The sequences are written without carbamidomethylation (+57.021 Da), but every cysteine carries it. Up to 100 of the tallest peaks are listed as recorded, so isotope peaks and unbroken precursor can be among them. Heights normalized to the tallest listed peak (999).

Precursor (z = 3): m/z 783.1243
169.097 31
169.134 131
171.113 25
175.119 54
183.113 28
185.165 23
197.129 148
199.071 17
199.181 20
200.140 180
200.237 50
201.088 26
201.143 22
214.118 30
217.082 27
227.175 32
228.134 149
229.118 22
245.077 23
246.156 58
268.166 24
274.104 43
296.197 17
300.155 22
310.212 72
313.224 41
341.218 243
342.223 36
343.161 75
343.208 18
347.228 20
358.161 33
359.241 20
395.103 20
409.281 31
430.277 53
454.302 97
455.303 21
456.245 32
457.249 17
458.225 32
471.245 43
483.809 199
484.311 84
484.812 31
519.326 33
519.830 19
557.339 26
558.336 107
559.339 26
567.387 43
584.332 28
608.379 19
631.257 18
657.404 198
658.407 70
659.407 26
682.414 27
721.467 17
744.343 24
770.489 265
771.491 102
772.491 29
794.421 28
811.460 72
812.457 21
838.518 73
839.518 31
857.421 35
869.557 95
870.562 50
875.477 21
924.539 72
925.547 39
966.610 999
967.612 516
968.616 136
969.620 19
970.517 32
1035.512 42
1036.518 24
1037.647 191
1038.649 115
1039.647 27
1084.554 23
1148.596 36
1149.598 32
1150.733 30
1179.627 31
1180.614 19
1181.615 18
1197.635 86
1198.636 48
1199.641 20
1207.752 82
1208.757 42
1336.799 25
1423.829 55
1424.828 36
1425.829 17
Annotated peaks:
175.119 y1+
246.156 y2+
359.241 y3+
430.277 y4+
558.336 y5+
657.404 y6+
770.489 y7+
869.557 y8+
966.610 y9+
483.809 y9++
1037.647 y10+
519.326 y10++
1150.733 y11+
1207.752 y12+
1336.799 y13+
1423.829 y14+
228.134 b2+
341.218 b3+
454.302 b4+
567.387 b5+
682.414 b6+
811.460 b7+
924.539 b8+
1197.635 b11+
1179.627 b11-H2O+
1180.614 b11-NH3+
200.140 a2+
313.224 a3+
169.097 int(AP)
169.134 int(PV-CO)
171.113 int(GL)
197.129 int(PV)
199.071 int(SE-H2O)
199.181 int(LL-CO)
217.082 int(SE)
227.175 int(LL)
229.118 int(LD)
245.077 int(DE)
268.166 int(APV)
274.104 int(SEG)
300.155 int(EGL)
310.212 int(PVI)
358.161 int(LDE)
409.281 int(PVIV)
471.245 int(LLDE)
608.379 int(PVIVQA)
201.143 a2+ isotope
342.223 b3+ isotope
455.303 b4+ isotope
484.311 y9++ isotope
484.812 y9++ 2nd isotope
519.830 y10++ isotope
559.339 y5+ isotope
658.407 y6+ isotope
659.407 y6+ 2nd isotope
771.491 y7+ isotope
772.491 y7+ 2nd isotope
812.457 b7+ isotope
870.562 y8+ isotope
925.547 b8+ isotope
967.612 y9+ isotope
968.616 y9+ 2nd isotope
969.620 y9+ 3rd isotope
1038.649 y10+ isotope
1039.647 y10+ 2nd isotope
1181.615 b11-NH3+ isotope
1198.636 b11+ isotope
1199.641 b11+ 2nd isotope
1208.757 y12+ isotope
1424.828 y14+ isotope
1425.829 y14+ 2nd isotope
Proposed sequence: NLLLLDEISEGLAPVIVQALAR
P(correct): 99%
Next best: none found
Modifications: none
Calculated mass: 2346.3522 Da
Matched intensity: 87%
Backbone bonds with an ion: 20 of 21
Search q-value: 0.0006
Precursor neutral mass: 2346.351 Da
Termini: one end was not made by the enzyme

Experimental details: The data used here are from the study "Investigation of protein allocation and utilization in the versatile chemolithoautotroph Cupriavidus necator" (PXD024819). The sample comes from Cupriavidus necator H16. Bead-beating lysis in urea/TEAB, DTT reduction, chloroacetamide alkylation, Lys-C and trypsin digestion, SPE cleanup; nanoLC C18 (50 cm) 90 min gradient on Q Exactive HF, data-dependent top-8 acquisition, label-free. Sample details: strain: H16 (DSM 428); genome: GCA_000009285.2; material: whole cells; setting: chemostat steady state; medium: minimal medium, ammonium limitation (fructose carbon source); dilution rate: 0.25 per hour. Protein digestion was performed with trypsin. Instrument: Q Exactive HF (fragmentation by HCD).